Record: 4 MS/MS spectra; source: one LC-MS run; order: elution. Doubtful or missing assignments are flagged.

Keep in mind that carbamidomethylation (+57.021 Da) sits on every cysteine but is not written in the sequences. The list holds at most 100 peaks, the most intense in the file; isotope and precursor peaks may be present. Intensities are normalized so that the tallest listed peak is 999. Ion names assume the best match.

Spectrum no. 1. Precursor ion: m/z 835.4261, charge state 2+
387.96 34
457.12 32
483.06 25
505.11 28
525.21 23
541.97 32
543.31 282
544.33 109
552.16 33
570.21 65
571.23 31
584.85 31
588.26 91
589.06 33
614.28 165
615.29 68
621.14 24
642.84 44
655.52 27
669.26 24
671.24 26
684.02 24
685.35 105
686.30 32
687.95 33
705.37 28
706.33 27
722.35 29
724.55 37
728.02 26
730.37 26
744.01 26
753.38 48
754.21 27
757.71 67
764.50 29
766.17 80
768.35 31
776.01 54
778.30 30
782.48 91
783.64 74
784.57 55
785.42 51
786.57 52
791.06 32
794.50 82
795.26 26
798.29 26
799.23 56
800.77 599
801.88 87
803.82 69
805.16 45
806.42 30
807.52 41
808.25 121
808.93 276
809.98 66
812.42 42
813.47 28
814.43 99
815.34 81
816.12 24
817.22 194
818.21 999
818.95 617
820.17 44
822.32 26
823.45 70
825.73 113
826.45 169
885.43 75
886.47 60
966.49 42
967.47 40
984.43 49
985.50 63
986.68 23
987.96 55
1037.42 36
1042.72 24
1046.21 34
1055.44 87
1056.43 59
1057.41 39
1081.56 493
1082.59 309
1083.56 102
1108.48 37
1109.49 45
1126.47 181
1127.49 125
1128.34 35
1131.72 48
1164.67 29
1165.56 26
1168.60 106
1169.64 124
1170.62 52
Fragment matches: 543.31 (y5), 544.33 (y5 M+1), 570.21 (b5-H2O), 571.23 (b5-H2O M+1), 588.26 (b5), 614.28 (y6), 615.29 (y6 M+1), 685.35 (y7 or b6), 814.43 (y8), 825.73 (prec-H2O^2+), 885.43 (y9), 1037.42 (b10-H2O), 1055.44 (b10), 1056.43 (b10 M+1), 1081.56 (y11), 1082.59 (y11 M+1), 1108.48 (b11-H2O), 1126.47 (b11), 1127.49 (b11 M+1), 1168.60 (y12)
Possible sequences:
#1 EEELSPVAEAAPVTAR via the M+1 peak - 99%
Calculated mass: 1667.8366 Da
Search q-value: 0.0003
Order not shown by the fragments: E1-L4, P6-V7, E9-A10, P12-R16

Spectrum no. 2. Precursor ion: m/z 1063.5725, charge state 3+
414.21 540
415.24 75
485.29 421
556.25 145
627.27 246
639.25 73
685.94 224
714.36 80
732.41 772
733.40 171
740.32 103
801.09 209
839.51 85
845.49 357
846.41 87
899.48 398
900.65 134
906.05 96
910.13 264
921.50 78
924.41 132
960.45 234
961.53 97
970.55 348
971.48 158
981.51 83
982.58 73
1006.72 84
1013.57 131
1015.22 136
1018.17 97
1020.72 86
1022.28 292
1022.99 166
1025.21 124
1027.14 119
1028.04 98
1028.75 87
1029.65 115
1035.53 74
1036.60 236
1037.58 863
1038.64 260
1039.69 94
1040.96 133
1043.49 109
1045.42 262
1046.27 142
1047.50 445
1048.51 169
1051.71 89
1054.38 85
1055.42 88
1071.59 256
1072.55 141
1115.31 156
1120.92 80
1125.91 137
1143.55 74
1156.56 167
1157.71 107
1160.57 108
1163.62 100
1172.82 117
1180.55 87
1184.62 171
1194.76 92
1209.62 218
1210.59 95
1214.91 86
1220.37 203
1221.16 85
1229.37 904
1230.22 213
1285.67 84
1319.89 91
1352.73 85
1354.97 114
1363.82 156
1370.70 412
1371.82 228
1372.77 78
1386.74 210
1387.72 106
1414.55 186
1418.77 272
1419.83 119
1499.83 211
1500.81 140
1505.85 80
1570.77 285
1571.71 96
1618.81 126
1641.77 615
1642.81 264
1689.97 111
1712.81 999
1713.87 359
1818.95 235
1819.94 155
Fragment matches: 685.94 (y14^2+), 714.36 (y8-H2O), 732.41 (y8), 733.40 (y8 M+1), 801.09 (b16-H2O^2+), 845.49 (y9), 846.41 (y9 M+1), 910.13 (b18^2+), 960.45 (y10), 961.53 (y10 M+1), 1015.22 (b20^2+), 1047.50 (y11), 1048.51 (y11 M+1), 1071.59 (b21^2+), 1115.31 (b22^2+), 1143.55 (y12-NH3), 1160.57 (y12), 1163.62 (b23-H2O^2+), 1172.82 (b23^2+), 1229.37 (b24^2+), 1363.82 (b27^2+), 1370.70 (y14), 1371.82 (y14 M+1), 1414.55 (b28^2+), 1418.77 (b14), 1419.83 (b14 M+1), 1499.83 (y15), 1500.81 (y15 M+1), 1505.85 (b15), 1570.77 (y16), 1571.71 (y16 M+1), 1618.81 (b16), 1689.97 (b17), 1818.95 (b18), 1819.94 (b18 M+1)
Possible sequences:
#1 IVLAASGVDHNELVSIAEPLLSDIPTATGTGK - 90%
Calculated mass: 3187.6976 Da
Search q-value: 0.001
Order not shown by the fragments: I1-V14, P19-L20, P25-A27, G29-K32

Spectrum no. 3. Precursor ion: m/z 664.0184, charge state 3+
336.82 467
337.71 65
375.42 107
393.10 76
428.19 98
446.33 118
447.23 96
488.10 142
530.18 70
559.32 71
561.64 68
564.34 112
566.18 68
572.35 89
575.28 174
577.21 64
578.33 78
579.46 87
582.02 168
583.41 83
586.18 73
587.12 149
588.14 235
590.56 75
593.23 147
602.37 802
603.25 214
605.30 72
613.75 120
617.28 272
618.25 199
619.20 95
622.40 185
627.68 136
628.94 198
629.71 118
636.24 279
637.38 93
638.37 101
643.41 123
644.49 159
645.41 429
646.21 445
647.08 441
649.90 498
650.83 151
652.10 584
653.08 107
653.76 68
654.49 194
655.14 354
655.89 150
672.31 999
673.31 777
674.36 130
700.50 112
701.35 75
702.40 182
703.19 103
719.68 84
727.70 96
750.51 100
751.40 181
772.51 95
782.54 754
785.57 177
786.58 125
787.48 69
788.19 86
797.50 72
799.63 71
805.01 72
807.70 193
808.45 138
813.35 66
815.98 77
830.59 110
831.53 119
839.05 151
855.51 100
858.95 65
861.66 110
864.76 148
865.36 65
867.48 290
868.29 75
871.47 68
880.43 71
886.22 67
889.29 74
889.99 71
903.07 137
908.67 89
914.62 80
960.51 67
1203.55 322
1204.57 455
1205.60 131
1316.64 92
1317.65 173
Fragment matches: 336.82 (y6^2+), 393.10 (y7^2+), 428.19 (y4-H2O), 446.33 (y4), 488.10 (b4), 575.28 (y5), 579.46 (y10^2+), 602.37 (b10^2+), 617.28 (b5), 649.90 (b11-H2O^2+), 672.31 (y6), 785.57 (y7), 807.70 (y14^2+), 813.35 (b7-H2O), 831.53 (b7), 914.62 (y8), 960.51 (b8), 1203.55 (b10), 1316.64 (b11)
Possible sequences:
#1 NFLLETLENELPEGTIR via the M+2 peak - 98%
Calculated mass: 1987.0262 Da
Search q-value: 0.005
Order not shown by the fragments: N1-L3, T6-L7, G14-R17

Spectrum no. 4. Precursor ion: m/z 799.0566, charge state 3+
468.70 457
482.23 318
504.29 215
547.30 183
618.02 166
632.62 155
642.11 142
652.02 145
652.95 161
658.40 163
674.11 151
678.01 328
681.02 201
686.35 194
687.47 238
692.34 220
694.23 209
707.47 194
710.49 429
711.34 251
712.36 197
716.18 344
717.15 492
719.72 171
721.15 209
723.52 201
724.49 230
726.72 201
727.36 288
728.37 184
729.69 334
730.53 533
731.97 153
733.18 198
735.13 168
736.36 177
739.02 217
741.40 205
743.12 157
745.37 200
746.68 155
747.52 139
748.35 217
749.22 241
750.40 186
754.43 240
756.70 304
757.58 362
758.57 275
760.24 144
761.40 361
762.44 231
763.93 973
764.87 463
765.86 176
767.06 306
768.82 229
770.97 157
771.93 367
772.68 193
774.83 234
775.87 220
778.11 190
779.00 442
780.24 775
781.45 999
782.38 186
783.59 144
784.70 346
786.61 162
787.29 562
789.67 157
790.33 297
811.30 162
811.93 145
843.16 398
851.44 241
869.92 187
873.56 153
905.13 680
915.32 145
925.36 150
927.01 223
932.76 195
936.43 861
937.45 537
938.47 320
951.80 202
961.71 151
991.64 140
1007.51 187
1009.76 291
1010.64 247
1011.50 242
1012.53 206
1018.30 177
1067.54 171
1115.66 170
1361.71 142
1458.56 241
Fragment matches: 468.70 (y7^2+), 547.30 (y4), 642.11 (y10^2+), 692.34 (y11^2+ or b7-H2O), 710.49 (b7), 711.34 (b7 M+1), 729.69 (b14^2+), 843.16 (y14^2+), 936.43 (y7), 937.45 (y7 M+1), 1007.51 (y8)
Possible sequences:
#1 IVGVDLISDVTCDAPYEWVDK via the M+1 peak - 80%

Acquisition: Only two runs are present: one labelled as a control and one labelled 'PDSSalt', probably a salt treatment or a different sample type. Protease: trypsin. Acquired with CID fragmentation. Fragment m/z values are accurate only to about 0.5.